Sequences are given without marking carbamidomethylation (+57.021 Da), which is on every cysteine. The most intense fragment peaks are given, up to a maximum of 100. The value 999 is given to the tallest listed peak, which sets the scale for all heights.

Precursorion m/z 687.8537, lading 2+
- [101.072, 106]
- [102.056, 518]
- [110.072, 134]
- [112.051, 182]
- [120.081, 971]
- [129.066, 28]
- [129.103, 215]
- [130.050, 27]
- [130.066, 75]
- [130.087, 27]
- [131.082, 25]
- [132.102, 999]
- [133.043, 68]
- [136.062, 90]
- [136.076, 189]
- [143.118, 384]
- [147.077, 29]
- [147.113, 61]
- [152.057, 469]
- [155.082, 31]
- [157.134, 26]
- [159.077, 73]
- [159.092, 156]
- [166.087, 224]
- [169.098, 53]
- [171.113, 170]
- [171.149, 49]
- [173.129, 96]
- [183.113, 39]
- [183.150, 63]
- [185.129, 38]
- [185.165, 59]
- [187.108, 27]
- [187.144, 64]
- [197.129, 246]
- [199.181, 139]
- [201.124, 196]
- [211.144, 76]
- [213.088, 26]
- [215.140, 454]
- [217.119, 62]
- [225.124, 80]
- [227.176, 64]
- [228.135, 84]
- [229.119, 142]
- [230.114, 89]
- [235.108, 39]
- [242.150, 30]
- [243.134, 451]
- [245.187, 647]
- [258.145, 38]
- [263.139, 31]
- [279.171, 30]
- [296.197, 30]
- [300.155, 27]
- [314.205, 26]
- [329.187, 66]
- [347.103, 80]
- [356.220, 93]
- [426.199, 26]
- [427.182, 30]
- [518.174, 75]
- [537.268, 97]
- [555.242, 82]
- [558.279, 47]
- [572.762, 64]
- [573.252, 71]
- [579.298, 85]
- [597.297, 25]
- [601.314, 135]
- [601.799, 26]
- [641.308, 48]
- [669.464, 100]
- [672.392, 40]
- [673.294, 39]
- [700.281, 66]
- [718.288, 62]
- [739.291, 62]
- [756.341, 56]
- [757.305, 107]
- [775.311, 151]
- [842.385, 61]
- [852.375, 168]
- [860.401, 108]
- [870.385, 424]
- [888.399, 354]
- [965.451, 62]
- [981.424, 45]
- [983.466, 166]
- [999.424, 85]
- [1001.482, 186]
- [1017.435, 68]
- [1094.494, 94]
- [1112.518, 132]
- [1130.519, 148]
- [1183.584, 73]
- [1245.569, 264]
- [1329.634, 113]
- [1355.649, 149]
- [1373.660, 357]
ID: GLGTDEDSLIEII
Assignment confidence: 99%
Not ruled out: n/a
Mods: none; Chemical formula: C59H99N13O24; Theoretical neutral mass: 1373.6926 Da; Matched intensity: 37%; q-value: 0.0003; Organism: Mus musculus; Specificity: one end was not made by the enzyme; Residues the ladder does not order: G1-L2, D5-E6, D7-S8
Annotation:
immonium E 102.056
y1 132.102
a2 143.118
b2 171.113
y2-H2O 227.176
b3 228.135
y2 245.187
b4 329.187
y3-H2O 356.220
b5-H2O 426.199
b6-H2O 555.242
b6 573.252
b8-H2O 757.305
b8 775.311
a9 860.401
b9-H2O 870.385
b9 888.399
b10-H2O 983.466
b10 1001.482
b11-H2O 1112.518
b11 1130.519

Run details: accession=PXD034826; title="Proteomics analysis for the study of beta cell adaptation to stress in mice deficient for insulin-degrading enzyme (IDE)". Sample source (organism): Mus musculus. Experimental condition: strain: NOD; material: pancreatic islets. The enzyme used for digestion was trypsin. Acquisition instrument: timsTOF. Fragments with a clear isotope pattern were recalculated as singly charged ions.